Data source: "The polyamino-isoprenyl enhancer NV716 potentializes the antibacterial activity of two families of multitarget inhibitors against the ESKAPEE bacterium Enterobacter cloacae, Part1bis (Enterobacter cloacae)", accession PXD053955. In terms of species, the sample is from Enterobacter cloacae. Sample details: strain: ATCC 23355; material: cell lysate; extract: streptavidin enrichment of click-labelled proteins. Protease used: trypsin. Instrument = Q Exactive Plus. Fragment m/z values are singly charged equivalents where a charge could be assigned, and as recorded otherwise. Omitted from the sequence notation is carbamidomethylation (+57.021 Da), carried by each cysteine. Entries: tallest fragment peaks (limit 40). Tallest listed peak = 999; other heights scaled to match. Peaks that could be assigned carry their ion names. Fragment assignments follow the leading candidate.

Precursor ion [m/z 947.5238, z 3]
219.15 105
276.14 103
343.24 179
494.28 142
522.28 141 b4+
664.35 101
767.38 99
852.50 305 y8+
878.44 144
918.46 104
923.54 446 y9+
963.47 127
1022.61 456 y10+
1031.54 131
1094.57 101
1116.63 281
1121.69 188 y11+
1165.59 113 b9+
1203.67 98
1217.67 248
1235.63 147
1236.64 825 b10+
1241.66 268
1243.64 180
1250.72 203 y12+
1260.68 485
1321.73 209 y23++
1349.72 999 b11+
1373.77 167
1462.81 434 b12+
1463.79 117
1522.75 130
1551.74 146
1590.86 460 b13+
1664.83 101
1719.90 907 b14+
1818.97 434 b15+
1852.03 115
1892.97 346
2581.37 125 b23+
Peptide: VVWHNRPFEAIIQEVVAGGHDLLLK
Reliability: 0.99
Modified residues: none
Monoisotopic mass: 2839.5497 Da
Precursor error: -0.1 ppm
Backbone bonds with an ion: 12 of 24
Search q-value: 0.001
Order not fixed by the main ion series: W3-H4, N5-E9, G18-L23, L24-K25